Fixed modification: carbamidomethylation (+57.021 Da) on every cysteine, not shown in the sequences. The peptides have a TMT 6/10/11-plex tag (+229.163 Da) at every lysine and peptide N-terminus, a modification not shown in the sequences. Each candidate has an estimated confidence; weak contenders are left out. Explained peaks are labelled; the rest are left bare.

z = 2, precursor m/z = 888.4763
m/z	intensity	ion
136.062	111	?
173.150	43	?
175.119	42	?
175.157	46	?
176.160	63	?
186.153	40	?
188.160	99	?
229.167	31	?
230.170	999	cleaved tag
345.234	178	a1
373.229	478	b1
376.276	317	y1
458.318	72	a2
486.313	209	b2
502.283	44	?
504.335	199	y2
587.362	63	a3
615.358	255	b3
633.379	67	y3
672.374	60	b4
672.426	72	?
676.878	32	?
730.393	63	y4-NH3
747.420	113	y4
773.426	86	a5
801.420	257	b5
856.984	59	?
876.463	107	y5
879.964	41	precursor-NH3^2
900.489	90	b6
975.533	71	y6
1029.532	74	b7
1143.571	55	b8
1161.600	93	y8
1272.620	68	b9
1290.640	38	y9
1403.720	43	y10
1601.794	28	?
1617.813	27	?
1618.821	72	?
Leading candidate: E(+14.02)LEGEVENEQK
Estimated confidence: 0.90
Elemental formula: C70[13C]8H128N16[15N]2O28 | Precursor mass error: +1.5 ppm | Intensity explained: 84% | Bonds covered: 10 of 10 | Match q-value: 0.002 | Order not fixed by the main ion series: none

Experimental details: Source species: Mus musculus. Sample details: strain: C57BL/6 background; material: tibialis anterior muscle; health: mixed: healthy and Duchenne muscular dystrophy models; multiplexed genotypes: wild type, mdx, mdx52 (3 mice each); fraction: IEF fraction 26. The protease used was trypsin. The measurements used Q Exactive as the mass spectrometer and HCD for fragmentation.